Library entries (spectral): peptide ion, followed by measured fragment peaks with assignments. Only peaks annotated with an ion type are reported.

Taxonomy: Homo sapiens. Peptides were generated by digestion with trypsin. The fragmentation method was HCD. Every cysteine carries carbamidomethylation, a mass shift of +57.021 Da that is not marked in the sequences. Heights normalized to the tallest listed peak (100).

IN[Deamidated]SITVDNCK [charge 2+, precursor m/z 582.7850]
129.10  51 y1-H2O
130.09  16 y1-NH3
133.04  10 imm C(cam)
147.11  25 y1
201.12  15 a2
211.11  6 b2-H2O
229.12  18 b2
288.16  6 a3
289.13  7 y2-H2O
298.14  39 b3-H2O
307.15  48 y2
316.15  22 b3
404.16  13 y3-NH3
421.19  44 y3
519.19  13 y4-NH3
536.22  48 y4
635.29  39 y5
736.33  100 y6
849.42  32 y7
936.45  22 y8
1033.47  7 y9-H2O
1034.46  10 y9-NH3
1051.48  57 y9
Confidence: 99%

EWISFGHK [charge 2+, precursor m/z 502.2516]
102.05  17 a1
110.07  17 imm H
120.08  21 imm F
129.10  19 y1-H2O
130.09  19 y1-NH3
147.11  20 y1
159.09  13 imm W
284.17  16 y2
288.13  50 a2
298.12  30 b2-H2O
316.13  28 b2
341.19  15 y3
429.19  16 internal-SFGH
488.26  29 y4
493.25  13 prec-H2O(2+)
557.28  6 y5-H2O
575.29  100 y5
688.38  79 y6
Confidence: 95%